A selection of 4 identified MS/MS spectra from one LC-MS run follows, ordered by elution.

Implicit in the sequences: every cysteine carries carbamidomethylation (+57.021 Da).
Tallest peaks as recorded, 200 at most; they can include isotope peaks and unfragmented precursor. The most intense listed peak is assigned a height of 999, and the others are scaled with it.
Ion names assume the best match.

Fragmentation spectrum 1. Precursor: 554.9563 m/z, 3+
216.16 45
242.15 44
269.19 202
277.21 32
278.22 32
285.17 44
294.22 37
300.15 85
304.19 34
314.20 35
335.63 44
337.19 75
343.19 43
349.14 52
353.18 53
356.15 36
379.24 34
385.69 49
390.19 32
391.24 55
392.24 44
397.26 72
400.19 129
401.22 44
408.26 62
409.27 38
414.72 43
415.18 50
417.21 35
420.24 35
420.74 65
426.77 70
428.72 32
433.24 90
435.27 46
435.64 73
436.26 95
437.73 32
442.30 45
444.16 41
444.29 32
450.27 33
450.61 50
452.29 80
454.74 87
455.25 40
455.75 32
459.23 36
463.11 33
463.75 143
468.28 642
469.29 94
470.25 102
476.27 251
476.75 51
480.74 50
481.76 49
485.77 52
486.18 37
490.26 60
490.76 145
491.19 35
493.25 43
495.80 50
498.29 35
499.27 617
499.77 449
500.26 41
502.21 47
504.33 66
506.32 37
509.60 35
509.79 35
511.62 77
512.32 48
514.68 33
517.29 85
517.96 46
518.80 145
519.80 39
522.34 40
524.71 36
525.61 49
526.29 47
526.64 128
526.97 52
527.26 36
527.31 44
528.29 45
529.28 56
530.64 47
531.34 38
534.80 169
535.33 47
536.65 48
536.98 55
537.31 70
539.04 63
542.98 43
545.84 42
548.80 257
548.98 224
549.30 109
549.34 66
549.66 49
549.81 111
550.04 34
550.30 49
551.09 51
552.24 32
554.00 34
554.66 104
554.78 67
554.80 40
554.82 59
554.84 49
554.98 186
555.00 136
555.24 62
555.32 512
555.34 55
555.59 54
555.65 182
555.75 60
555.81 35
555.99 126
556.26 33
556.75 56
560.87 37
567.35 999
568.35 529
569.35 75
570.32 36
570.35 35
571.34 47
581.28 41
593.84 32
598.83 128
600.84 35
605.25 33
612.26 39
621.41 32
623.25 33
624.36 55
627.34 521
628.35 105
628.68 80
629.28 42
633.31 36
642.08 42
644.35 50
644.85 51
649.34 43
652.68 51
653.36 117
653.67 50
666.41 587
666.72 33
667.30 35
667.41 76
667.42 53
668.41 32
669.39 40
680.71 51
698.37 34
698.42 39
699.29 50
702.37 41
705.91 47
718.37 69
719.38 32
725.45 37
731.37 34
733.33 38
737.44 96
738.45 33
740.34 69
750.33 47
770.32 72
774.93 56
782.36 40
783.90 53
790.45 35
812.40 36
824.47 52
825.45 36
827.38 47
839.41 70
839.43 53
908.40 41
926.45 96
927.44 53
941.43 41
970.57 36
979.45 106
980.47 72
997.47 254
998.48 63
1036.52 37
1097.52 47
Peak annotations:
269.19,y2 +HL
397.26,y3 +Q
468.28,y4 +A
567.35,y5 +V
666.41,y6 +V
737.44,y7 +A
824.47,y8 +S
470.25,y9²⁺ +D
1036.52,y10 +P
518.80,y10²⁺
512.32,b4
627.34,b5 +D
839.41,b7 +PD
926.45,b8 +S
463.75,b8²⁺
997.47,b9 +A
499.27,b9²⁺
548.80,b10²⁺ +V
454.74,b8-H2O²⁺
979.45,b9-H2O
469.29,y4+i
628.35,b5+i
738.45,y7+i
927.44,b8+i
998.48,b9+i
Call: VKFHDPDSAVVAQHL
Estimated confidence: near certain, 99%
Elemental formula: C75H115N21O22
Matched intensity: 33%
Bond coverage: 10 of 14
Protein match: Serine/arginine-rich splicing factor 11 (SRSF11, Q05519)

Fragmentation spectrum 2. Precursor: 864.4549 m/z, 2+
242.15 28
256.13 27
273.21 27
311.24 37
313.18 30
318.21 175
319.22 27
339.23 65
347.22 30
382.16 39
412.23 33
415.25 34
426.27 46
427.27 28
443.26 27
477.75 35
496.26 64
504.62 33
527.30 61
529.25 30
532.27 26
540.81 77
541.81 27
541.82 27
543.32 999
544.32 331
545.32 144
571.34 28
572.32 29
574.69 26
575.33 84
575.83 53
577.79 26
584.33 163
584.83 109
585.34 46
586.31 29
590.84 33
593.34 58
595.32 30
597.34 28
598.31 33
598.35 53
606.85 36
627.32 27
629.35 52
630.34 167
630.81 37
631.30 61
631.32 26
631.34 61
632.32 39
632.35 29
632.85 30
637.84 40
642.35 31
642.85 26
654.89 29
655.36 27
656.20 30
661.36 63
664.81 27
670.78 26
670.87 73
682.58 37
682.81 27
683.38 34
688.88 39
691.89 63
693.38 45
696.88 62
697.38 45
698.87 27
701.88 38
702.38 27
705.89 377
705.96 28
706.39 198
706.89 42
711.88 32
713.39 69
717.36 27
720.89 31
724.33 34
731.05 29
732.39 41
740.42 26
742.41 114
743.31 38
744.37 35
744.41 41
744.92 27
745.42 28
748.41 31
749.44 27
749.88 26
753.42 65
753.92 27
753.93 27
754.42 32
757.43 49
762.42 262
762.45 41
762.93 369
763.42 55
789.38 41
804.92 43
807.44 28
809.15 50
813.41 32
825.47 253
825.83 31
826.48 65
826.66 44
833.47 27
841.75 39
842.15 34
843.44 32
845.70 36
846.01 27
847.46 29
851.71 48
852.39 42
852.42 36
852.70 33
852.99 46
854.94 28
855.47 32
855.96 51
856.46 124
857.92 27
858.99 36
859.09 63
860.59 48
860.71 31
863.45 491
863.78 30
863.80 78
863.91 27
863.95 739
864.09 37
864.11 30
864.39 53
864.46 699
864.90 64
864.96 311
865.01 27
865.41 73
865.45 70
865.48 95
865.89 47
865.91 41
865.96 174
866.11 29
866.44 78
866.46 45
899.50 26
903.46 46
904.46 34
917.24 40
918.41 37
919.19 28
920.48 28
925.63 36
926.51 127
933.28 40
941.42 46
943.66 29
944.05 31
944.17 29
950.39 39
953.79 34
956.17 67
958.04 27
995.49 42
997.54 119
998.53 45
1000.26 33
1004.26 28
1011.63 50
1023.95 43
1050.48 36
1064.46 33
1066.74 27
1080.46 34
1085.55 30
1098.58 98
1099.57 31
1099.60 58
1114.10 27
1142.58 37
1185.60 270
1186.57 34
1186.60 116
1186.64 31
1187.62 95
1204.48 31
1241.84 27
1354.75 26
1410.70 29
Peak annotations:
318.21,y2 +LW
543.32,y5 +PGA
630.34,y6 +S
903.46,y9 +TAT
313.18,b3 +NTP
825.47,b8
926.51,b9 +T
997.54,b10 +A
1098.58,b11 +T
1185.60,b12 +S
1410.70,b15 +PGA
705.89,b15²⁺
762.42,b16²⁺ +L
584.33,b12-H2O²⁺
544.32,y5+i
904.46,y9+i
1186.57,b12+i
Call: NTPRAATITATSPGALW
Estimated confidence: very likely, 90%
Elemental formula: C76H122N22O24
Matched intensity: 25%
Bond coverage: 8 of 16
Protein match: cAMP-dependent protein kinase type II-beta regulatory subunit (PRKAR2B, P31323)

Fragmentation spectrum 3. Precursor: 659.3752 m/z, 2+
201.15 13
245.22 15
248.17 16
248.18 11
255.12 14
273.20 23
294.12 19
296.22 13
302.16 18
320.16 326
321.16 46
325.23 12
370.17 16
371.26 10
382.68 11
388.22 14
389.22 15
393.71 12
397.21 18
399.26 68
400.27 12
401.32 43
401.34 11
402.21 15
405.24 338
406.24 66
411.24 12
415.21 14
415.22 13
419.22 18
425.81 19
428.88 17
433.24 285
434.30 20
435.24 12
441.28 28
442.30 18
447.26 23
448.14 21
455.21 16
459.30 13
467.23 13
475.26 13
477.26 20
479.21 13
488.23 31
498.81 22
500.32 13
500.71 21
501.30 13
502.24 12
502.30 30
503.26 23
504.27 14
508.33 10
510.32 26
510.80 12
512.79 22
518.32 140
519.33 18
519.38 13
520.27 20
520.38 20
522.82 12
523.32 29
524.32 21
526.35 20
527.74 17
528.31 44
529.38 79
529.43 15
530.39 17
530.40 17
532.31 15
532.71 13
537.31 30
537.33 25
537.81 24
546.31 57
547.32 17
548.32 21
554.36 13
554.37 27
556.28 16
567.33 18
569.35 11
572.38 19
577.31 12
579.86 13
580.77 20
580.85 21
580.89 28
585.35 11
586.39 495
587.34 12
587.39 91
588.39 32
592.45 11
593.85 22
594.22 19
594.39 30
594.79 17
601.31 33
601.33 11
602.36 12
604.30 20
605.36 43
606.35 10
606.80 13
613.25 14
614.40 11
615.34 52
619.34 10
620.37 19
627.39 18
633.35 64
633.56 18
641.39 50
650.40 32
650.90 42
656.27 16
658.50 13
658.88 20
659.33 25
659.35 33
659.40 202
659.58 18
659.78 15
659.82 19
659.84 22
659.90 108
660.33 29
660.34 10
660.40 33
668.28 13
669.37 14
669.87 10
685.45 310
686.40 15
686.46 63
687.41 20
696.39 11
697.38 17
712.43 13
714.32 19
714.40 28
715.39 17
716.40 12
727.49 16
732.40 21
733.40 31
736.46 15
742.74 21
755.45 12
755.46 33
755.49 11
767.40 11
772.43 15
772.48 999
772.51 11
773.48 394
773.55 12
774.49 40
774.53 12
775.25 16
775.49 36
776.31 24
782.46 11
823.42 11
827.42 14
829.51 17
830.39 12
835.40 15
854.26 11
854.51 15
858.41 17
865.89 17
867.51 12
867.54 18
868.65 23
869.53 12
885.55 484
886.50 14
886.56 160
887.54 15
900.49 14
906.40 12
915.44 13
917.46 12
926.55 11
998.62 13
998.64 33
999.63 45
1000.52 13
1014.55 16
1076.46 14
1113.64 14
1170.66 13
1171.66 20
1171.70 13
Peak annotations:
401.32,y3 +RLL
529.38,y4 +Q
586.39,y5 +G
685.45,y6 +V
772.48,y7 +S
885.55,y8 +I
998.64,y9 +I
320.16,b3 +FGD
433.24,b4 +I
546.31,b5 +I
633.35,b6 +S
732.40,b7 +V
755.46,y7-NH3
528.31,b5-H2O
615.34,b6-H2O
714.40,b7-H2O
405.24,a4
518.32,a5
605.36,a6
650.40,p-H2O²⁺
434.30,b4+i
547.32,b5+i
587.34,y5+i
686.40,y6+i
715.39,b7-H2O+i
886.50,y8+i
Call: FGDIISVGQRLL
Estimated confidence: near certain, 99%
Elemental formula: C60H100N16O17
Matched intensity: 49%
Bond coverage: 7 of 11
Protein match: Isochorismatase domain-containing protein 1 (ISOC1, Q96CN7)

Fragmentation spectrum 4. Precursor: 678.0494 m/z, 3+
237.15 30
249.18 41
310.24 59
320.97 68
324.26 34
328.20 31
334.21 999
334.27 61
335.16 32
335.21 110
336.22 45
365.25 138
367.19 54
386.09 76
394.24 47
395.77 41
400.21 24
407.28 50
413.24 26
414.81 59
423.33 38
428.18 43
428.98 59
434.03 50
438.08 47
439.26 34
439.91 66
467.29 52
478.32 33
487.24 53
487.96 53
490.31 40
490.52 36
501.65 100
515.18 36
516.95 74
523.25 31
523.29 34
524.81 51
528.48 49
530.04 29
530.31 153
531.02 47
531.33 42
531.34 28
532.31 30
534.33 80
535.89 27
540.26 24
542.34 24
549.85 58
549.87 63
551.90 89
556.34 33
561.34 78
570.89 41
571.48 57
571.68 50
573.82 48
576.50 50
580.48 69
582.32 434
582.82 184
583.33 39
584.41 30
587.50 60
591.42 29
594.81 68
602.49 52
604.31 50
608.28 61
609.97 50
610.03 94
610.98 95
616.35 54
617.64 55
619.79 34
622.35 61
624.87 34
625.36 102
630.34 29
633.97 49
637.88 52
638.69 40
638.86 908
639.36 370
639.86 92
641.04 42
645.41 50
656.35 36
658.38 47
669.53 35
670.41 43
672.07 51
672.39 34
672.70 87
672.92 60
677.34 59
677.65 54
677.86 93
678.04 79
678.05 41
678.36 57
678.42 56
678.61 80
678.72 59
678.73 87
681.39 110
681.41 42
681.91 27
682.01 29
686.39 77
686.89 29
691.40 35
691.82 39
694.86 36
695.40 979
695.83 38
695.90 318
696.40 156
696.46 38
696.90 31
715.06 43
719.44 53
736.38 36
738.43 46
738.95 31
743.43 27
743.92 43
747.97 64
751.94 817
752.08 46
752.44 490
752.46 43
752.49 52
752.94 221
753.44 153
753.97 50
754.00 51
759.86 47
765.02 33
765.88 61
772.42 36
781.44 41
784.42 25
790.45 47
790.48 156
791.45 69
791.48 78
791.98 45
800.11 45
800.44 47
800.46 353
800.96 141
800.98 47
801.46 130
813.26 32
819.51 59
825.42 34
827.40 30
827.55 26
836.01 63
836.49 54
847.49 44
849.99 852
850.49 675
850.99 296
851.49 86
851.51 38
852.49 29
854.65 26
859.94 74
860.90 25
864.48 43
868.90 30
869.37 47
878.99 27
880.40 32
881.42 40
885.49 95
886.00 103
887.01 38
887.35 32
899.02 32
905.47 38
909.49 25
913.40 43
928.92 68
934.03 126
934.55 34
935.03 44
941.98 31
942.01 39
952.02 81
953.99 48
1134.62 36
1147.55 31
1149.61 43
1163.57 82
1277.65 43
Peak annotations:
237.15,y2 +AF
334.21,y3 +P
530.31,y5 +PV
407.28,b3 +RHI
478.32,b4 +A
719.44,b6 +QL
790.48,b7 +A
847.49,b8 +G
1163.57,b11 +NSD
582.32,b11²⁺
638.86,b12²⁺ +L
695.40,b13²⁺ +I
751.94,b14²⁺ +L
501.65,b14³⁺
800.46,b15²⁺ +P
849.99,b16²⁺ +V
934.03,b18²⁺ +PA
625.36,y6-H2O
791.45,b7+i
Call: RHIAQLAGNSDLILPVPAF
Estimated confidence: near certain, 99%
Elemental formula: C93H150N26O25
Matched intensity: 36%
Bond coverage: 13 of 18
Protein match: Gamma-enolase (ENO2, P09104)

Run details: Taxon: Homo sapiens. Proteogenomic atlas of the healthy human neural retina, combining long-read RNA sequencing, whole-genome sequencing and shotgun proteomics to find novel transcript and protein isoforms. Neural retina from three donors without visual impairment was digested with several proteases to maximise coverage and searched against a custom database of predicted novel open reading frames. The sample: material: neural retina; clinical group: healthy (no visual impairment). Proteolysis was carried out with chymotrypsin. Acquired on timsTOF Pro 2. Low-resolution MS/MS; allow 0.5 m/z on fragment masses.